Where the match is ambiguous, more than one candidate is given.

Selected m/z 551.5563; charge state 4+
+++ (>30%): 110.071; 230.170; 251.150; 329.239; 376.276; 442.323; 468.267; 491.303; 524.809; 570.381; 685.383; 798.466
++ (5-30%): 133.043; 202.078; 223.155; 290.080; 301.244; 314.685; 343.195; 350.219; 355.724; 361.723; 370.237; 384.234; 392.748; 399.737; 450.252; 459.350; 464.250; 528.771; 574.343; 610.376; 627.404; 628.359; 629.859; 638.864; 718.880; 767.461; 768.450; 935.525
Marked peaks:
m/z 376.28: y1
m/z 491.30: y2
m/z 628.36: y3
m/z 314.69: y3^2
m/z 685.38: y4
m/z 343.20: y4^2
m/z 798.47: y5
m/z 399.74: y5^2
m/z 935.53: y6
m/z 468.27: y6^2
m/z 524.81: y7^2
m/z 574.34: y8^2
m/z 638.86: y9^2
m/z 718.88: y10^2
m/z 329.24: b1
m/z 442.32: b2
m/z 570.38: b3
m/z 627.40: b4
m/z 767.46: b6
m/z 629.86: y9-18^2
m/z 610.38: b4-17
m/z 301.24: a1
m/z 223.16: IH-28 internal
m/z 251.15: IH internal
m/z 290.08: C[+57.0215]E internal
m/z 350.22: VIH internal
m/z 110.07: immonium H
m/z 133.04: immonium C(cam)
m/z 230.17: whole tag
Best candidate: [+229.1629]-VIQGT[-18.0106]GC[+57.0215]EVIHLGHDK[+229.1629]
Chance of being right: 0.90
Could also be: none in contention
Modifications: a TMT 6/10/11-plex tag on the N-terminus, dehydration on T5, carbamidomethylation on C7 and a TMT 6/10/11-plex tag on K16
Formula: C91[13C]8H161N25[15N]2O27S
Error: -1.1 ppm
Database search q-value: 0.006
Neutral mass: 2202.196 Da
Order not fixed by the main ion series: T5-G6

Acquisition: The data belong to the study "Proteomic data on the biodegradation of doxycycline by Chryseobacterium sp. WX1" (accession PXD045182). organism=Chryseobacterium sp. P567. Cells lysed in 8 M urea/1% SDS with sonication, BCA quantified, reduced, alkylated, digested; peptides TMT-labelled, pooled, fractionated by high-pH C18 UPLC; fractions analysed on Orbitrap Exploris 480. Experimental condition: strain: WX1; material: cells; time: 24 h; medium: doxycycline degradation medium. The proteins had been digested by trypsin. Instrument and fragmentation method: Orbitrap Exploris 480, HCD.